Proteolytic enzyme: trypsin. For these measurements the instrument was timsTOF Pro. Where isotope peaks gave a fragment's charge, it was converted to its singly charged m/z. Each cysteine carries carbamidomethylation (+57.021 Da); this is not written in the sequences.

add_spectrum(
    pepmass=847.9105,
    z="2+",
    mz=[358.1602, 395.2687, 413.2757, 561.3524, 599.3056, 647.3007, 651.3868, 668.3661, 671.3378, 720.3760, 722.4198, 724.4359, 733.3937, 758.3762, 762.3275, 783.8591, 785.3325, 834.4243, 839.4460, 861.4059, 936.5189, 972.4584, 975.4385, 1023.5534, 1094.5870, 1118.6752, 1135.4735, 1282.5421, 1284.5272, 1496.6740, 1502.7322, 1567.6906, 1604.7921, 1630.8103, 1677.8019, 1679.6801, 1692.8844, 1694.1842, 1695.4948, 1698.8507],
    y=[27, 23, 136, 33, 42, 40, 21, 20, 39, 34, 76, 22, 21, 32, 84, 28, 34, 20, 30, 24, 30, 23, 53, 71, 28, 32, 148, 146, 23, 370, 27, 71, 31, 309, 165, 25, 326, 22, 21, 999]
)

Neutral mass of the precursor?
Multiplying (m/z − 1.00728) by 2 gives a neutral mass of 1693.806 Da.

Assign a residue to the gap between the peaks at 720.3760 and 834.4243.
The gap equals 114.0483 and corresponds to asparagine (N), which has a residue mass of 114.0429.

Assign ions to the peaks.
647.30  y5
762.33  y6
861.41  y7
975.44  y8
1135.47  y9
1282.54  y10
1496.67  y11
413.28  b3
720.38  b5
834.42  b6
395.27  b3-H2O
358.16  int(DEL)

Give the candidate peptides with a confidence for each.
VVK[hydroxyisobutyryl]FCNVDDDELR (prob. 0.90)